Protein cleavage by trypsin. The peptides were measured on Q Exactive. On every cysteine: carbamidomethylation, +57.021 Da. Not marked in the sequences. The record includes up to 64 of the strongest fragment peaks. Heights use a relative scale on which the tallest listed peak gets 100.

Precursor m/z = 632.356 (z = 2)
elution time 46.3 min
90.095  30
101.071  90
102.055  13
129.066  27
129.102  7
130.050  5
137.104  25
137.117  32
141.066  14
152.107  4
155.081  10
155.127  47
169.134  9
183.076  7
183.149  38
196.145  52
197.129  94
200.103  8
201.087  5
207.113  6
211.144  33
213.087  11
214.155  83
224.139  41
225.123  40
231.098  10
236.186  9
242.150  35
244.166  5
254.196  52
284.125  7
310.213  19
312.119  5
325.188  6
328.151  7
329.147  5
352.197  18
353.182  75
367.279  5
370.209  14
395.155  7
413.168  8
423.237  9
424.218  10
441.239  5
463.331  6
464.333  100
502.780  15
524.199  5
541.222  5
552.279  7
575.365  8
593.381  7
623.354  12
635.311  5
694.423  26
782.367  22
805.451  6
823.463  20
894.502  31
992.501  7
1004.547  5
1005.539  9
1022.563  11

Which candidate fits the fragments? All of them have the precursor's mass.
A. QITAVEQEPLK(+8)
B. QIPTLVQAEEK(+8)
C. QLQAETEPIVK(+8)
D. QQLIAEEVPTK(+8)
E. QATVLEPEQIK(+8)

It is C, QLQAETEPIVK(+8).

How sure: 0.99
What each peak is: y1 155.13; y2 254.20; y3 367.28; y4 464.33; y5 593.38; y6 694.42; y7 823.46; y8 894.50; y9 1022.56; b2 242.15; b3 370.21; y1-H2O 137.12; y2-H2O 236.19; y5-H2O 575.37; y7-H2O 805.45; y9-H2O 1004.55; y9-NH3 1005.54; y9-H2O++ 502.78; b2-H2O 224.14; b2-NH3 225.12; b3-H2O 352.20; b3-NH3 353.18; b4-H2O 423.24; b4-NH3 424.22; b5-H2O 552.28; b7-H2O 782.37; b9-H2O 992.50; a1 101.07; a2 214.16; precursor-H2O++ 623.35; int AE-H2O 183.08; int PI-CO 183.15; int QA 200.10; int AE 201.09; int PI 211.14; int ET-H2O 213.09; int ET 231.10; int PIV 310.21; int TEP 328.15; int QAE 329.15; imm. E 102.06